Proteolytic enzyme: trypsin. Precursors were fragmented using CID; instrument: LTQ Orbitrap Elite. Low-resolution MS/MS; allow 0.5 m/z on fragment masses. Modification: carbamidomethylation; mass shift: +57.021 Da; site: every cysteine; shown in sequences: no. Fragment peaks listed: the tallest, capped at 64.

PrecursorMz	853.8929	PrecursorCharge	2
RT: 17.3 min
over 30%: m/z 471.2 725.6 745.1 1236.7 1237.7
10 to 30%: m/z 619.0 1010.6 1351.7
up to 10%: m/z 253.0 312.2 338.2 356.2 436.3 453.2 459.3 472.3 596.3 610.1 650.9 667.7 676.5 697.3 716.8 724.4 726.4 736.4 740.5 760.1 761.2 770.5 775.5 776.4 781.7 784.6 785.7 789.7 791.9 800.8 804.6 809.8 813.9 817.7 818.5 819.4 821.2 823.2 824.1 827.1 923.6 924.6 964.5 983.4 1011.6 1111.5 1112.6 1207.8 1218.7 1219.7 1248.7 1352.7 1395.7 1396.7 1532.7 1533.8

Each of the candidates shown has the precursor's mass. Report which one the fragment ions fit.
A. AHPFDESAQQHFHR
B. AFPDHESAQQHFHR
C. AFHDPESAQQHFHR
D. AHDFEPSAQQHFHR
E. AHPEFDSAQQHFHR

C fits best.

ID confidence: very high
Annotated peaks:
ion	m/z
y10	1236.7
y10 iso1	1237.7
y12++	745.1
b4	471.2
y10++	619.0
y11	1351.7
y8	1010.6
y4	596.3
y5	724.4
y11 iso1	1352.7
y11++	676.5
b3-H2O	338.2
y13++	818.5
y7	923.6
y8 iso1	1011.6
y3	459.3
b3	356.2
b13	1532.7
b4 iso1	472.3
b12	1395.7
b10	1111.5
b4-H2O	453.2
b6	697.3
b9	983.4
y7 iso1	924.6
b10 iso1	1112.6
b13 iso1	1533.8
b12 iso1	1396.7
y2	312.2